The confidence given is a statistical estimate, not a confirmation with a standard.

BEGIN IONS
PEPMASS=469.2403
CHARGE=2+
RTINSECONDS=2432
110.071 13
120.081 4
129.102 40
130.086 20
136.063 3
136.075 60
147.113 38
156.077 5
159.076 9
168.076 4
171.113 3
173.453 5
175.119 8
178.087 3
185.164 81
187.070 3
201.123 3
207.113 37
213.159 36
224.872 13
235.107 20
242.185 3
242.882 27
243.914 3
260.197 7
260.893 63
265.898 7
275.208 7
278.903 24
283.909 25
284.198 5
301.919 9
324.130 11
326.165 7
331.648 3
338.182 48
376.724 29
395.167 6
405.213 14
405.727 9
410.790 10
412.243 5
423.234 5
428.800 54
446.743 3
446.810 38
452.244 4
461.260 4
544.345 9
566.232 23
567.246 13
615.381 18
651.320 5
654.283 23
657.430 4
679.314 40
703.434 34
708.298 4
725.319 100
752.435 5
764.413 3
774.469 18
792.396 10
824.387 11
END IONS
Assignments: 175.12 y1; 338.18 y2; 567.25 y5; 654.28 y6; 725.32 y7; 824.39 y8; 213.16 b2; 284.20 b3; 708.30 y7-NH3; 185.16 a2; 136.08 imm. Y
Rank 1: IVASGGDYR
Confidence: near certain, 99%
Also possible: none found
Elemental formula: C40H64N12O14
Mass error: -0.5 ppm
Explained intensity: 34%
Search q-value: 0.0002
From protein: Phosphoribosylformylglycinamidine synthase (ABID13_000083, A0AA41K4U2)
Stretches of unproven order: G5-D7

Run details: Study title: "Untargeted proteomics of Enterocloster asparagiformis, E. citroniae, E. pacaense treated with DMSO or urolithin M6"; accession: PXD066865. Recorded for this sample: material: cell lysate; treatment: vehicle (DMSO); time: 4 h. Protease used: trypsin. The instrument in this experiment was Orbitrap Fusion.